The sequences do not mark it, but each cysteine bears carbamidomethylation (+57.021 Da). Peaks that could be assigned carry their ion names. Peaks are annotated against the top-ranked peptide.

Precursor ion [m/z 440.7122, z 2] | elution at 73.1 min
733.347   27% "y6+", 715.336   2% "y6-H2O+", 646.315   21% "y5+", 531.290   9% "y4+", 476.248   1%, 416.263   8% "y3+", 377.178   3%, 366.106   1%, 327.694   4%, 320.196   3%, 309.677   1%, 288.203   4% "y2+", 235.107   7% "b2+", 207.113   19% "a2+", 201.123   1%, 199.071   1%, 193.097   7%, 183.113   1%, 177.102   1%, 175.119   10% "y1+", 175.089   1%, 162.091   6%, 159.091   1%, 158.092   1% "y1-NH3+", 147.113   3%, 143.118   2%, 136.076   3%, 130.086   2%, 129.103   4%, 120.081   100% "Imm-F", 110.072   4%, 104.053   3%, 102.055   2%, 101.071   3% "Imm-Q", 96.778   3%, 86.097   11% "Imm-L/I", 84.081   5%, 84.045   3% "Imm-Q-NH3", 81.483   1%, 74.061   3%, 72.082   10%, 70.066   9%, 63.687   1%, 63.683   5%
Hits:
  FSDDQLR: 0.99
Formula: C37H57N11O14 | Error: +1.4 ppm | Cleavages seen: 6 of 6 | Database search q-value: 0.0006

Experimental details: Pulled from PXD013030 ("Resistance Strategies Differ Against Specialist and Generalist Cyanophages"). The sample: organism: Synechococcus; treatment: cyanophage infection. Enzyme used for proteolysis: trypsin. Setup: Q Exactive, HCD.